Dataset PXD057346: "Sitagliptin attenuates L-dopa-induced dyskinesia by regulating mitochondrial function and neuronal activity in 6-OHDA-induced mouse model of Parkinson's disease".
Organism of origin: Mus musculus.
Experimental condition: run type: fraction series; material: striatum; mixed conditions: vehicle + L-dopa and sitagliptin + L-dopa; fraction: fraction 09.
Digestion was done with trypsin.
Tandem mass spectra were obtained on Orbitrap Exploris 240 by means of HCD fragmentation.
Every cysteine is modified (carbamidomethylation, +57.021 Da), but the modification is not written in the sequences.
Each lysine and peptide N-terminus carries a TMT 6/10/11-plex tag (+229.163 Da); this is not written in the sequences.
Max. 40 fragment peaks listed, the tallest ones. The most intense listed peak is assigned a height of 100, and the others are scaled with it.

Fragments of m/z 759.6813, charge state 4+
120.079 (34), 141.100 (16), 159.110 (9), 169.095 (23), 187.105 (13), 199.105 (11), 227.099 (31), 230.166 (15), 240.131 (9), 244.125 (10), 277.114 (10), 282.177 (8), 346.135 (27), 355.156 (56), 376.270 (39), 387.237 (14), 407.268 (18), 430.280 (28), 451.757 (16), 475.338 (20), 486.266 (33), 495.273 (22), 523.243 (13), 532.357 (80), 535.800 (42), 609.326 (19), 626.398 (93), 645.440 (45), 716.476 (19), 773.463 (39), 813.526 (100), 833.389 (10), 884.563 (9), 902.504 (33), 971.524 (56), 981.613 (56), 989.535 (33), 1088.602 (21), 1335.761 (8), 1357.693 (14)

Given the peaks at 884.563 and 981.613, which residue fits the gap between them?
A difference of 97.050 is observed; it matches proline (P), residue mass 97.053.

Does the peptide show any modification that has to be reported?
No, nothing to report.

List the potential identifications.
TVPVFESVEASVLLPEQPAPALGVK
Conf.: confident
Could also be: none in contention

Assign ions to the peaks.
376.270 y1 | 475.338 y2 | 532.357 y3 | 645.440 y4 | 716.476 y5 | 813.526 y6 | 407.268 y6(2+) | 884.563 y7 | 981.613 y8 | 1335.761 y11 | 430.280 b2 | 626.398 b4 | 773.463 b5 | 902.504 b6 | 989.535 b7 | 1088.602 b8 | 971.524 b7-H2O | 1357.693 b11-H2O | 141.100 PA-CO internal | 159.110 SV-CO internal | 169.095 PA internal | 187.105 SV internal | 199.105 PE-CO internal | 227.099 PE internal | 240.131 APA internal | 277.114 FE internal | 282.177 PAL internal | 355.156 PEQ internal | 523.243 PEQPA internal | 120.079 imm F | 230.166 tag ion

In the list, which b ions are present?
b2, b4, b5, b6, b7 and b8.

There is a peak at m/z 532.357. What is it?
At m/z 532.357 the ion is y3, which denotes the last 3 residues (GVK), charge 1+.

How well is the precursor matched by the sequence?
Calculated m/z: 759.6913; error: -13.1 ppm.